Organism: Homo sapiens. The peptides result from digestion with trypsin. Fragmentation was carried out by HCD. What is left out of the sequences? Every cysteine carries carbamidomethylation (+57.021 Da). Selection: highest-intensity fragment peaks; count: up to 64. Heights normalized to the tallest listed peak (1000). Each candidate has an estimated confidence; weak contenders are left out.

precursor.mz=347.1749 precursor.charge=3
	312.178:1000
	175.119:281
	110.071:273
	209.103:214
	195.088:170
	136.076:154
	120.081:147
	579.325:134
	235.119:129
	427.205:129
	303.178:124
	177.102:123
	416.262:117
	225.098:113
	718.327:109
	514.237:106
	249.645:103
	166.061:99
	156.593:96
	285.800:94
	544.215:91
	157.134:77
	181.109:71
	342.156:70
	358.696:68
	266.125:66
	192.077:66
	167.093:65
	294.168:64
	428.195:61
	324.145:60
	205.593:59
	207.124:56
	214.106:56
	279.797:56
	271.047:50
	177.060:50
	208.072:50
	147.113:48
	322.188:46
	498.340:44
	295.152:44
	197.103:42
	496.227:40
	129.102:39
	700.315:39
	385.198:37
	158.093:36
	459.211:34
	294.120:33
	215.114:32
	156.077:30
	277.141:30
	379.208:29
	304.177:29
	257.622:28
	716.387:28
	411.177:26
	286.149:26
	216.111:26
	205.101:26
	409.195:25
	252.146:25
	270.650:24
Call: LAHGFSN(+0.98)HR
Posterior probability: 99%
Molecular formula: C45H66N16O13 | Calculated mass: 1038.4995 Da | Error: +3.2 ppm | Taxon: Homo sapiens | Neutral mass: 1038.503 Da
Assigned peaks:
  110.071 immonium H
  120.081 immonium F
  156.593 y2++
  157.134 a2
  158.093 y1-NH3
  167.093 internal HG-CO
  175.119 y1
  181.109 internal AH-CO
  195.088 internal HG
  205.593 y3-NH3++
  209.103 internal AH
  214.106 y3++
  257.622 y4++
  266.125 internal AHG
  285.800 y7+++
  294.168 y2-H2O
  295.152 y2-NH3
  304.177 b3-H2O
  312.178 y2
  322.188 b3
  342.156 internal HGF
  379.208 b4
  409.195 y3-H2O
  427.205 y3
  428.195 y7++
  496.227 y4-H2O
  514.237 y4
  700.315 y6-H2O
  718.327 y6